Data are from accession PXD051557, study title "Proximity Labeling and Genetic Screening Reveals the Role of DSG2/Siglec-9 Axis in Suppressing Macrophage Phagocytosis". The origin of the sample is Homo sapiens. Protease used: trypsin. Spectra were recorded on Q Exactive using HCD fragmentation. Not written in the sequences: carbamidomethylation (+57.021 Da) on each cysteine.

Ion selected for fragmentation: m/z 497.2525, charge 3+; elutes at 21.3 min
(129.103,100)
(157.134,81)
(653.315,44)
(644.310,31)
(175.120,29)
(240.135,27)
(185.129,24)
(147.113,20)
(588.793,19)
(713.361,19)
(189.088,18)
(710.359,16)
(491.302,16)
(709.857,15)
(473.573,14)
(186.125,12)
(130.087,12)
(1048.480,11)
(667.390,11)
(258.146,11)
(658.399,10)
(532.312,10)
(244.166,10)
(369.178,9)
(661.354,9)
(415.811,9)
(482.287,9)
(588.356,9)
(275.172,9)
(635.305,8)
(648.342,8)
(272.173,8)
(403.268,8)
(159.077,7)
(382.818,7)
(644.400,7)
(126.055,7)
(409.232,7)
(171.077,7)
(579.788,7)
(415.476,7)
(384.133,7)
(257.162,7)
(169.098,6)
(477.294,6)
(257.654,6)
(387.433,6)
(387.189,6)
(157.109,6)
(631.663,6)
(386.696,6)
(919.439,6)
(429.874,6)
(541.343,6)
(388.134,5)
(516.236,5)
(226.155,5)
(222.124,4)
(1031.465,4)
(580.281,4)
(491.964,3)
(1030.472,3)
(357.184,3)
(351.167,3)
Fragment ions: 147.113 (y1) | 275.172 (y2) | 403.268 (y3) | 532.312 (y4) | 661.354 (y5) | 919.439 (y7) | 1048.480 (y8) | 588.793 (y9(2+)) | 653.315 (y10(2+)) | 709.857 (y11(2+)) | 473.573 (y11(3+)) | 185.129 (b2) | 129.103 (y1-H2O) | 130.087 (y1-NH3) | 257.162 (y2-H2O) | 258.146 (y2-NH3) | 257.654 (y4-H2O(2+)) | 386.696 (y6-H2O(2+)) | 387.189 (y6-NH3(2+)) | 1030.472 (y8-H2O) | 1031.465 (y8-NH3) | 516.236 (y8-NH3(2+)) | 579.788 (y9-H2O(2+)) | 580.281 (y9-NH3(2+)) | 644.310 (y10-H2O(2+)) | 157.134 (a2) | 388.134 (int EEE) | 710.359 (y11(2+) iso1)
Possible sequences: {"ALEKEEEEEKQK": "99%"}
Calculated mass: 1488.7308 Da
Cleavages seen: 10 of 11
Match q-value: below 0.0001
Protein: Pre-mRNA-processing factor 40 homolog A (PRPF40A, O75400)
Location: 587-598
Measured neutral mass: 1488.736 Da
Residues the ladder does not order: none